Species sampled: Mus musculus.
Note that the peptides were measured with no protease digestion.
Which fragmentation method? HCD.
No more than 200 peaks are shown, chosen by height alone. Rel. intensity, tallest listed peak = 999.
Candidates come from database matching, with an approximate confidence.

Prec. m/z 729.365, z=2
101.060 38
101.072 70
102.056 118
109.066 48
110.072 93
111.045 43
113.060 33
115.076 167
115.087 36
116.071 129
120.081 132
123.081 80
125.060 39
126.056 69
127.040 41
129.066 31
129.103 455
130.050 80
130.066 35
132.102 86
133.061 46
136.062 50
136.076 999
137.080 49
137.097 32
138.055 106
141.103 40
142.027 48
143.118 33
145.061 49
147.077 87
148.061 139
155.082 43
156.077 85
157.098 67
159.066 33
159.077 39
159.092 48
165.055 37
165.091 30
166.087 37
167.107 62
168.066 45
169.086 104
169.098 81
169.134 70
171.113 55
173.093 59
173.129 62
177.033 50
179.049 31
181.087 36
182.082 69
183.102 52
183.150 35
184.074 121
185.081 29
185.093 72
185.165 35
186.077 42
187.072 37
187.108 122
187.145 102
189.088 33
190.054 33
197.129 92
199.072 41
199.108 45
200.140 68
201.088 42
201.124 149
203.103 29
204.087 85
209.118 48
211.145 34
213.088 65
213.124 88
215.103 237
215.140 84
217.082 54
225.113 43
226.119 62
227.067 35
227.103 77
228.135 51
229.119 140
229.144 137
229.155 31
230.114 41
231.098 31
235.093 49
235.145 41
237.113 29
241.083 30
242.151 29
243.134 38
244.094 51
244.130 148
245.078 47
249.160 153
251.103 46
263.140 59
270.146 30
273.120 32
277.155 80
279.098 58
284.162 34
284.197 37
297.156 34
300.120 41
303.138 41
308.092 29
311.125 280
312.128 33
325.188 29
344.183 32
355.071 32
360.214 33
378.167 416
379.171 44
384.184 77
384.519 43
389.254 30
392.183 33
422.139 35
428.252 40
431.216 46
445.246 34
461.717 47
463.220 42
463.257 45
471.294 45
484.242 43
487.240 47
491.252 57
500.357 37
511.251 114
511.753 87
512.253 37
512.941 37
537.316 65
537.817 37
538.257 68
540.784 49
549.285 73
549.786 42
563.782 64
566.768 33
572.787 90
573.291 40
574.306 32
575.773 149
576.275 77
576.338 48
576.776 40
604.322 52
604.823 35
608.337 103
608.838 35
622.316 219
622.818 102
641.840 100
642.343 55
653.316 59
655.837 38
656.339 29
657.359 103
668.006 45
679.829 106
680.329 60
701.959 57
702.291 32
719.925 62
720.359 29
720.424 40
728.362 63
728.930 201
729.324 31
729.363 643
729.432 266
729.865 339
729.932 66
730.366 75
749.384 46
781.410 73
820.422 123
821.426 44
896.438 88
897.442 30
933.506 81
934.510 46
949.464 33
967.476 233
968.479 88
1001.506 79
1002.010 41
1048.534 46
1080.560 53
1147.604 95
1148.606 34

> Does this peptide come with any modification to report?
No, there is none to report.

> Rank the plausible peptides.
VDYIADKKDVYE
Confidence: 99%

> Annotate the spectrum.
y1 148.061; y2 311.125; y5 653.316; y6 781.410; y7 896.438; y8 967.476; y8^2 484.242; y9 1080.560; y9^2 540.784; y10^2 622.316; y11^2 679.829; b2 215.103; b3 378.167; b4 491.252; b8 933.506; b9 1048.534; b10 1147.604; b10^2 574.306; b11^2 655.837; y1-H2O 130.050; y3-H2O 392.183; y8-H2O 949.464; a2 187.108; a4 463.257; prec-H2O^2 720.359; prec^2 729.363; IADK internal 428.252; DYIA internal 463.220; KKDV internal 471.294; Imm-E 102.056; Imm-Y 136.076; Imm-Y M+1 137.080; y2 M+1 312.128; b3 M+1 379.171; y10^2 M+1 622.818; b11^2 M+1 656.339; y11^2 M+1 680.329; prec^2 M+1 729.865; prec^2 M+2 730.366; y7 M+1 897.442; b8 M+1 934.510; y8 M+1 968.479; b10 M+1 1148.606

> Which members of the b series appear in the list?
b2, b3, b4, b8, b9, b10 and b11.